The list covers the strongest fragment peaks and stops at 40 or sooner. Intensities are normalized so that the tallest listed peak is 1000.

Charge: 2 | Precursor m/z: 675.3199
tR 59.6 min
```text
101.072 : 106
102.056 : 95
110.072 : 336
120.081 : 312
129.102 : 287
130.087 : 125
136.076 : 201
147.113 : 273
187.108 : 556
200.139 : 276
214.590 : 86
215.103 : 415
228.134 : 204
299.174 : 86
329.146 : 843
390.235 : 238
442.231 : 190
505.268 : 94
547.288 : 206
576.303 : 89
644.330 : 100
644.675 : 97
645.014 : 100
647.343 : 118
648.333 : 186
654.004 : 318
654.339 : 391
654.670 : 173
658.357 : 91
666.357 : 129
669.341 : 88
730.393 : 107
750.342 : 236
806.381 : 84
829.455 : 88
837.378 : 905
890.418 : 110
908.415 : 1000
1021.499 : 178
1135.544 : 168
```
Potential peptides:
- DVNLASCAADGSVK: high
Mods: none
Chemical formula: C54H92N16O22S
Precursor error: -3.0 ppm
Cleavages seen: 9 of 13
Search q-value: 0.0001
Source protein: U4/U6 small nuclear ribonucleoprotein Prp4 (Prpf4, Q9DAW6)
Species: Mus musculus
Precursor neutral mass: 1348.625 Da
Residues whose order the peaks leave open: D1-V2, A9-D10, G11-V13
Annotated peaks: 908.415 -> y10; 837.378 -> y9; 329.146 -> b3; 187.108 -> a2; 215.103 -> b2; 129.102 -> y1-18; 200.139 -> int(NL-28); 147.113 -> y1; 390.235 -> y4; 750.342 -> y8; 228.134 -> int(NL); 442.231 -> b4; 1021.499 -> y11; 1135.544 -> y12; 130.087 -> y1-17; 647.343 -> y7; 576.303 -> y6; 299.174 -> int(NLA)

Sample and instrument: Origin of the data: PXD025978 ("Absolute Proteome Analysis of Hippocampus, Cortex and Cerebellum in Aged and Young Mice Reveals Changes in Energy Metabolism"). The sample material stems from Mus musculus. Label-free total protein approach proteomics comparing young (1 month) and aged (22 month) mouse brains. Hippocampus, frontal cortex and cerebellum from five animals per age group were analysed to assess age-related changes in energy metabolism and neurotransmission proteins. The sample: strain: C57BL/10J; extract: SDS lysate, MED FASP LysC and trypsin digest. Protease: trypsin. Note that the data were acquired on Q Exactive HF with HCD fragmentation.